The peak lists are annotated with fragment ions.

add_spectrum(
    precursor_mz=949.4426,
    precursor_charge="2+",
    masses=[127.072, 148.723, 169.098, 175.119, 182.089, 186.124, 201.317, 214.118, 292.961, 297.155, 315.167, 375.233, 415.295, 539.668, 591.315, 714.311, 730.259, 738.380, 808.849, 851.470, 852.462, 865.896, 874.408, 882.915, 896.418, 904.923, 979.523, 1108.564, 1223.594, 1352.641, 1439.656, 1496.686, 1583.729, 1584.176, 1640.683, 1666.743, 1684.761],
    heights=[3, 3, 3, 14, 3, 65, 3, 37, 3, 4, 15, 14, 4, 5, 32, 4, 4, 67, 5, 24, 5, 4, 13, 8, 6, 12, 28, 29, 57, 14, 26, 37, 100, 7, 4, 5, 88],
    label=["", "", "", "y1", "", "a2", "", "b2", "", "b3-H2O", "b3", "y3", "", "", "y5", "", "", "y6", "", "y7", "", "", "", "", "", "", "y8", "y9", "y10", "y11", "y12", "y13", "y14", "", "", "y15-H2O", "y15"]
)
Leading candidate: NVTSGSEDEQIFSETVR - 0.99
Modifications: none
Chemical formula: C78H124N22O33
Theoretical neutral mass: 1896.8701 Da
Backbone bonds with an ion: 13 of 16
Precursor neutral mass: 1896.871 Da
Order not shown by the fragments: N1-V2, S13-E14, T15-V16

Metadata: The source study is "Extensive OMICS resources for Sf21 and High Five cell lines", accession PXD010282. Organisms in this study: Spodoptera frugiperda and Trichoplusia ni. Sample conditions: strain: High Five; material: cells; extract: tryptic peptides, high pH reversed-phase prefractionated; method: MaxQuant Andromeda peak list, HCD FTMS. The proteins underwent trypsin digestion. The software merged each recognised isotope cluster into one peak at charge 1.